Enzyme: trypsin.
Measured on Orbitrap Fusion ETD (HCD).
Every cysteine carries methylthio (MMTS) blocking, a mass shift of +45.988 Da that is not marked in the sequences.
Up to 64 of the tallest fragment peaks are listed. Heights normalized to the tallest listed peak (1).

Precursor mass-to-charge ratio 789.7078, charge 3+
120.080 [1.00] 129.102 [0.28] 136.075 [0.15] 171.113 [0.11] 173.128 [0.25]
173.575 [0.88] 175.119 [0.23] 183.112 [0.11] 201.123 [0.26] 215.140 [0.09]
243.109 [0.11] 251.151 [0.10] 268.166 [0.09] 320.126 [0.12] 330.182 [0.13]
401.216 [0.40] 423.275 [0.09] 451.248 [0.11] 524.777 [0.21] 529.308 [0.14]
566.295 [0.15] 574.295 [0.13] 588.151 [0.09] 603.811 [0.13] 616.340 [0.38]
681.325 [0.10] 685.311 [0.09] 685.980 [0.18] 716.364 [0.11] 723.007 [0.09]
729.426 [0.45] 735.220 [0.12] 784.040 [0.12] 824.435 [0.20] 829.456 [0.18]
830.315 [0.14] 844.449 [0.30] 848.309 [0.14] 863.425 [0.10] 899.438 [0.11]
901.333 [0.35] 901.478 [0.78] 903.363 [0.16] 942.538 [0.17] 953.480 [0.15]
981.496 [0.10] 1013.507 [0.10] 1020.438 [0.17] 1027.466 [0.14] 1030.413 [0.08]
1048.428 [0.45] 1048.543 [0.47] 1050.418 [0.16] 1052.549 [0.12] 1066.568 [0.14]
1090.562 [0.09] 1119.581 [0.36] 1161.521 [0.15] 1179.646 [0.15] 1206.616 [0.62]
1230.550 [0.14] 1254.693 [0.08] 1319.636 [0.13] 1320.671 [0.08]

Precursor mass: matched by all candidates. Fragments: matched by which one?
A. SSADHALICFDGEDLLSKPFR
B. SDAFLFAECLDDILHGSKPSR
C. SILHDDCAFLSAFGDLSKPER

Option C: SILHDDCAFLSAFGDLSKPER.

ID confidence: almost certain
Peak labels: 120.080 Imm-F; 901.478 y(8); 1206.616 y(11); 1048.543 y(9); 1048.428 b(9); 729.426 y(6); 401.216 y(3); 616.340 y(5); 1119.581 y(10); 844.449 y(7); 201.123 b(2); 173.128 a(2); 175.119 y(1); 524.777 y(9)++; 1161.521 b(10); 566.295 b(5); 1230.550 b(11)-H2O; 830.315 b(7); 529.308 y(4); 1027.466 y(18)++; 603.811 y(11)++; 320.126 int(FGD); 784.040 parent-NH3+++; 183.112 b(2)-H2O; 451.248 y(8)++; 681.325 b(6); 251.151 int(LH); 685.311 y(18)+++; 723.007 y(19)+++; 1030.413 b(9)-H2O